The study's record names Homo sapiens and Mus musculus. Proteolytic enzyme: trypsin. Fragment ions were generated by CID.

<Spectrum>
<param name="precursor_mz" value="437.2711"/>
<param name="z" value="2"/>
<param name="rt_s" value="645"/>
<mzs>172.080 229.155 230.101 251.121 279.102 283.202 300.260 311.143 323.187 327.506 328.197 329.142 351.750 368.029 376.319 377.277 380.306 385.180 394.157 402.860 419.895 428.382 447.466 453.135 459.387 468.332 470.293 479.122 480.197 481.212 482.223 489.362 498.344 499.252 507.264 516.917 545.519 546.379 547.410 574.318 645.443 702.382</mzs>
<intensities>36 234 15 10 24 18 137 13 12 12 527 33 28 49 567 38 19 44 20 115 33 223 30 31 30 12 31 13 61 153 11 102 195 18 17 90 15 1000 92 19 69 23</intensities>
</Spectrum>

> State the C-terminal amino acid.
K, lysine.

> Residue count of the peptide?
7 amino acid residues.

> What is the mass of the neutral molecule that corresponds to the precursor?
872.528 Da, calculated as (m/z − 1.00728) × 2.

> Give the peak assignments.
489.362	y2
546.379	y3
645.443	y4
351.750	y5 2+
385.180	b5
311.143	b4-NH3

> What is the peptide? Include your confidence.
NGGVGIK[+229.1629]
Estimated probability: 0.99